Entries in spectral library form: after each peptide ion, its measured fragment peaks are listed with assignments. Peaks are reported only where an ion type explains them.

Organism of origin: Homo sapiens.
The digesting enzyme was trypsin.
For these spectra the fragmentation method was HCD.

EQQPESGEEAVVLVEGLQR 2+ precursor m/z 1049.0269
175.1183 12 y1
227.1018 25 int. PE
240.0969 75 b2-18
257.1230 16 int. QQ
258.1081 20 b2
368.1531 53 b3-18
465.2002 18 b4-18
473.2798 25 y4
500.1937 21 int. PESGE
602.3206 66 y5
701.3901 53 y6
814.4695 83 y7
856.4396 56 y16(2+)
911.4710 50 y17-18(2+)
911.9563 24 y17-17(2+)
913.5394 100 y8
1012.6059 24 y9
1083.6560 20 y10
1212.6835 21 y11
1398.7500 28 y13
Conf.: 99%

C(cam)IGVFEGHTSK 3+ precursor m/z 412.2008
86.0969 77 L/I immonium
102.0552 11 E immonium
110.0715 26 H immonium
120.0809 74 F immonium
129.1023 81 y1-18
130.0860 16 y1-17
133.0431 23 a1
147.1128 22 y1
157.0972 12 int. GV
195.0876 4 int. GH
234.1444 7 y2
246.1270 100 a2
249.1231 13 int. FE-28
274.1221 5 b2
277.1175 8 int. FE
304.1667 6 int. GVF
331.1425 8 b3
335.1930 11 y3
403.1963 24 y7(2+)
472.2473 5 y4
481.2415 7 y9(2+)
529.2731 35 y5
640.3036 8 y6-18
658.3150 24 y6
787.3685 8 y7-18
805.3829 47 y7
Conf.: 99%